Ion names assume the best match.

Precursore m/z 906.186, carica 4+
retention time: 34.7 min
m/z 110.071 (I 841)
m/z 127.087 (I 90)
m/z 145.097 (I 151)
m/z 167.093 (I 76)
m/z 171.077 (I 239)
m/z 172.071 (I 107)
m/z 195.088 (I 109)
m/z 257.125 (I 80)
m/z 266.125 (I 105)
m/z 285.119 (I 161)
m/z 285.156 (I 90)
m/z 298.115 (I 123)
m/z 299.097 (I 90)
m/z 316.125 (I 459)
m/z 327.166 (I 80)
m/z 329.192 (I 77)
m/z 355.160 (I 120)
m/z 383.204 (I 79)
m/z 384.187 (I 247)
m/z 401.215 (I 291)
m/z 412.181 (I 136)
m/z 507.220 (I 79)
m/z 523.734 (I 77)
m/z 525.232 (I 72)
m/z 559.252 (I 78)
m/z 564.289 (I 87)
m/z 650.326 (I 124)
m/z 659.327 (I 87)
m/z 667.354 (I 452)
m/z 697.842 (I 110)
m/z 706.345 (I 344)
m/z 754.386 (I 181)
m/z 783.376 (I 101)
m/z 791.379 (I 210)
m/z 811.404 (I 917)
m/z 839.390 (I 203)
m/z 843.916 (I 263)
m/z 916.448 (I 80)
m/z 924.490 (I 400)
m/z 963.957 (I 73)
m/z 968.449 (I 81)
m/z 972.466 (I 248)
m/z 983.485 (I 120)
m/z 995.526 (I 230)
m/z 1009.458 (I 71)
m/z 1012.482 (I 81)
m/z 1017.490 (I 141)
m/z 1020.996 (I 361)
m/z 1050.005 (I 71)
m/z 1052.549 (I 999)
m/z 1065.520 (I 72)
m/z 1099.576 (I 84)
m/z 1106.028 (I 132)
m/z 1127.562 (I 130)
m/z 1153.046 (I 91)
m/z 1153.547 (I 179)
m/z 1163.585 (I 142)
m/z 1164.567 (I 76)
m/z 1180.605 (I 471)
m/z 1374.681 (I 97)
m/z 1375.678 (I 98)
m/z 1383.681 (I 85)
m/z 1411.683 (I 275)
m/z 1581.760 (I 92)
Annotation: 329.192: y3 | 667.354: y7 | 754.386: y8 | 811.404: y9 | 924.490: y10 | 995.526: y11 | 1052.549: y12 | 1180.605: y13 | 659.327: y14++ | 1374.681: y15 | 843.916: y19++ | 972.466: y22++ | 1020.996: y23++ | 1106.028: y25++ | 316.125: b4 | 1127.562: b11 | 564.289: b11++ | 1411.683: b14 | 706.345: b14++ | 1581.760: b16 | 791.379: b16++ | 968.449: b20++ | 1153.046: b25++ | 383.204: y4-NH3 | 650.326: y7-NH3 | 1163.585: y13-NH3 | 963.957: y22-NH3++ | 1012.482: y23-NH3++ | 298.115: b4-H2O | 299.097: b4-NH3 | 412.181: b5-NH3 | 1099.576: a11 | 1383.681: a14 | 167.093: int(GH-CO) | 171.077: int(P(+15.99)G) | 172.071: int(NG) | 195.088: int(GH) | 257.125: int(QGA) | 266.125: int(HQ) | 285.119: int(P(+15.99)GN) | 285.156: int(NGI) | 355.160: int(PP(+15.99)GS) | 525.232: int(P(+15.99)GPP(+15.99)GS) | 110.071: Imm-H | 1153.547: b25++ M+1 | 1375.678: y15 M+1
First choice: GSNGIKGH(+15.99)RGFP(+15.99)GNP(+15.99)GPP(+15.99)GSP(+15.99)GAAGHQGAIGSP(+15.99)GPAGPR (40%) / another sequence or form (60%)

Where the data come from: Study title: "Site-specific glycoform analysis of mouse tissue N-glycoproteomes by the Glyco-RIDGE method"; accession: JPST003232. Organism of origin: Mus musculus. Experimental condition: material: stomach. Protease: trypsin. Spectra were acquired on LTQ Orbitrap Velos.